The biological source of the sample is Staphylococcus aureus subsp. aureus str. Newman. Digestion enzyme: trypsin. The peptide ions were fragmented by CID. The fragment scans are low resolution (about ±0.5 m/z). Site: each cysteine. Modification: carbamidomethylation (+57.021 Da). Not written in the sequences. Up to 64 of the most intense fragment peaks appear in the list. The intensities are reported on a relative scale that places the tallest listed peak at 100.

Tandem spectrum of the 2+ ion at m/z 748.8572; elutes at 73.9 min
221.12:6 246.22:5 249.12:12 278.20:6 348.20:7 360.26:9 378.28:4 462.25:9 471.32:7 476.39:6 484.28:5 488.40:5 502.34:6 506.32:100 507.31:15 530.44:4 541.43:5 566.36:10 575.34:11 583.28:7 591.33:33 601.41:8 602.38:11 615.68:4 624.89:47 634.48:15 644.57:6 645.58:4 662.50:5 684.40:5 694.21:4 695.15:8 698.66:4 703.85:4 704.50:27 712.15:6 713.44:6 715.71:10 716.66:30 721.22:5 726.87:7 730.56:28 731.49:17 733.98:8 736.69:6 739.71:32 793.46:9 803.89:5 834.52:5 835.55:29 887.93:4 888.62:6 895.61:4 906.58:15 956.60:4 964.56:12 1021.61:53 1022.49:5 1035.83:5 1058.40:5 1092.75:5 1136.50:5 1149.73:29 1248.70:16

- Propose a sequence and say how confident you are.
  TFVQGEMIETDAR
Match confidence: very high, 99%

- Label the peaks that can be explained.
  * 246.22 = y2
* 249.12 = b2
* 348.20 = b3
* 462.25 = y4
* 476.39 = b4
* 566.36 = y10-18^2+
* 575.34 = y10^2+
* 591.33 = y5
* 624.89 = y11^2+
* 644.57 = b6-18
* 662.50 = b6
* 704.50 = y6
* 739.71 = parent-18^2+
* 793.46 = b7
* 835.55 = y7
* 888.62 = b8-18
* 906.58 = b8
* 964.56 = y8
* 1021.61 = y9
* 1022.49 = y9 isotope
* 1136.50 = b10
* 1149.73 = y10
* 1248.70 = y11

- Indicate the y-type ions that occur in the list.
  y2, y4, y5, y6, y7, y8, y9, y10 and y11.

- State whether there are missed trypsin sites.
  None present.

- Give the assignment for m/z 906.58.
  For m/z 906.58, the assignment is b8: the first 8 residues (TFVQGEMI), charge 1+.

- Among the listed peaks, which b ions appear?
  b2, b3, b4, b6, b7, b8 and b10.